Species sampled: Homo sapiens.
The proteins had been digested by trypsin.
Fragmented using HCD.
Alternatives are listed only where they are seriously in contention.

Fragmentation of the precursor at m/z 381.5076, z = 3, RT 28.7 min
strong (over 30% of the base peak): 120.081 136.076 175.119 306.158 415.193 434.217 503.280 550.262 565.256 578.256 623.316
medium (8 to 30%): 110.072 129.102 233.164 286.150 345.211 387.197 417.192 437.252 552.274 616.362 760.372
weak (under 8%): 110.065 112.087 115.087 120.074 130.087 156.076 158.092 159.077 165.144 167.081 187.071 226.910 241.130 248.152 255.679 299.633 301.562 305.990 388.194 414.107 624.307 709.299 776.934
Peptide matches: {"REEYMQMR": "99%"}
Explained intensity: 61%
Cleavages seen: 6 of 7
Protein: Abnormal spindle-like microcephaly-associated protein (ASPM, Q8IZT6)
Protein positions: 1722-1729
Stretches of unproven order: R1-E2
Ion assignments:
- b3+, 415.19
- b4+, 578.26
- y3+, 434.22
- immonium Y, 136.08
- a4+, 550.26
- y2+, 306.16
- y1+, 175.12
- y4+, 565.26
- a3+, 387.20
- y3-NH3+, 417.19
- b2+, 286.15
- y1-NH3+, 158.09
- immonium R-NH3, 112.09
- b5+, 709.30